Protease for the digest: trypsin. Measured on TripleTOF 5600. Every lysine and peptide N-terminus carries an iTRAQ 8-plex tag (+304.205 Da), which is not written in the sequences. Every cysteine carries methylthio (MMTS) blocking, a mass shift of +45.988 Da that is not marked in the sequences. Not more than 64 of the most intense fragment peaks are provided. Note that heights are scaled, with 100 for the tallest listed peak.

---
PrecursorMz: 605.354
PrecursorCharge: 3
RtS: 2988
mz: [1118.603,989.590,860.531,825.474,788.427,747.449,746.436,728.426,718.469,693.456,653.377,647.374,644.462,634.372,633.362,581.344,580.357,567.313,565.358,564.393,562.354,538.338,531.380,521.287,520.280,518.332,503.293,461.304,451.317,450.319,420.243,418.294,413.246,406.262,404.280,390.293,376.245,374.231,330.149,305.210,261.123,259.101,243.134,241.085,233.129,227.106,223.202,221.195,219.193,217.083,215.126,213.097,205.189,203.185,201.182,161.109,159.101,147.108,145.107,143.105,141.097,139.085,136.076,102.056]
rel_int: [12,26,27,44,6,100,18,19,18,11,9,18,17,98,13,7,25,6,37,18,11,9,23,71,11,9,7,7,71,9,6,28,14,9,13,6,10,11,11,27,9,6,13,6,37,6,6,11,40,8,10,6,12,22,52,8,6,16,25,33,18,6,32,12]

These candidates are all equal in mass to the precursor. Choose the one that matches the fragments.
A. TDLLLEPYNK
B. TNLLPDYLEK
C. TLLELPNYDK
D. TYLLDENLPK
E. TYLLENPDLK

A, that is, TDLLLEPYNK. Looking at matched b and y ions, we get 11 for A, 4 for B, 2 for C, 2 for D and 3 for E.

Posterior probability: 99%
Fragment ions: y1 (451.32), y2 (565.36), y3 (728.43), y4 (825.47), y4(2+) (413.25), b1 (406.26), b2 (521.29), b3 (634.37), b4 (747.45), b5 (860.53), b6 (989.59), internal PY-28 (233.13), internal LE (243.13), internal PY (261.12), imm E (102.06), imm Y (136.08), intact tag (305.21)